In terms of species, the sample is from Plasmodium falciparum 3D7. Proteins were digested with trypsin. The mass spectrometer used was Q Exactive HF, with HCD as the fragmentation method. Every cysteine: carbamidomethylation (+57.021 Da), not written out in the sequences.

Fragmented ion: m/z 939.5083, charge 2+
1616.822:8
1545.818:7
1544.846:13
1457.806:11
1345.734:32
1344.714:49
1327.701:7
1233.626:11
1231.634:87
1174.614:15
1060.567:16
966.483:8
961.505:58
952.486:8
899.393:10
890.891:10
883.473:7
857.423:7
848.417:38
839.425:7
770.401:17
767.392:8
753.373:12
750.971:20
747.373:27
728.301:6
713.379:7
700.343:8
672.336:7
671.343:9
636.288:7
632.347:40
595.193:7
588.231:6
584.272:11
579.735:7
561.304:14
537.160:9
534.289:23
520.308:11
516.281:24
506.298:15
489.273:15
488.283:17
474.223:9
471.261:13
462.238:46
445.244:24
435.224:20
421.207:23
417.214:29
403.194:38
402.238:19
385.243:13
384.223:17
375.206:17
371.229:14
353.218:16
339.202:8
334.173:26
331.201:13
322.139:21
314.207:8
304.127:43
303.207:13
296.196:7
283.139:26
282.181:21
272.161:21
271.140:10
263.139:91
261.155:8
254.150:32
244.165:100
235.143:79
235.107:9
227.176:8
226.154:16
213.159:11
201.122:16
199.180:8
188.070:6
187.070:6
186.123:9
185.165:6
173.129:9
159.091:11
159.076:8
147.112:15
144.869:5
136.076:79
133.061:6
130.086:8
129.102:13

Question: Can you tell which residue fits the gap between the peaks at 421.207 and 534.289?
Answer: The spacing of 113.082 matches leucine or isoleucine (L/I), whose residue mass is 113.084.

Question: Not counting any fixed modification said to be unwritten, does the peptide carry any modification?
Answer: Negative.

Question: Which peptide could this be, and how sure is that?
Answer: VYASLIGNVLTDAVSMPK
ID confidence: high

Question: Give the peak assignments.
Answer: 244.165 y2; 263.139 b2; 1231.634 y12; 136.076 imm Y; 235.143 a2; 961.505 y9; 1344.714 y13; 462.238 y4; 304.127 internal-YAS-H2O; 632.347 y6; 848.417 y8; 403.194 b4-H2O; 254.150 internal-ASL-H2O; 747.373 y7; 334.173 b3; 516.281 b5-H2O; 534.289 b5; 421.207 b4; 272.161 internal-ASL; 322.139 internal-YAS; 435.224 internal-YASL; 375.206 y3; 384.223 internal-IGNV; 226.154 y2-H2O; 1060.567 y10; 201.122 internal-SL; 506.298 a5; 1174.614 y11; 147.112 y1; 371.229 internal-SLIG; 561.304 y5; 129.102 y1-H2O; 385.243 internal-ASLI; 1544.846 y15; 1457.806 y14; 213.159 internal-VL; 271.140 internal-GNV; 173.129 internal-SL-CO; 235.107 internal-YA; 1616.822 b16-H2O; 130.086 y1-NH3; 159.076 internal-AS; 199.180 internal-LI-CO; 227.176 internal-LI; 314.207 internal-SLI; 296.196 internal-SLI-H2O; 1327.701 y13-NH3; 185.165 internal-VL-CO; 187.070 internal-DA

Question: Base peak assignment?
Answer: You are looking at y2 at m/z 244.165, which corresponds to the last 2 residues (PK), charge 1+.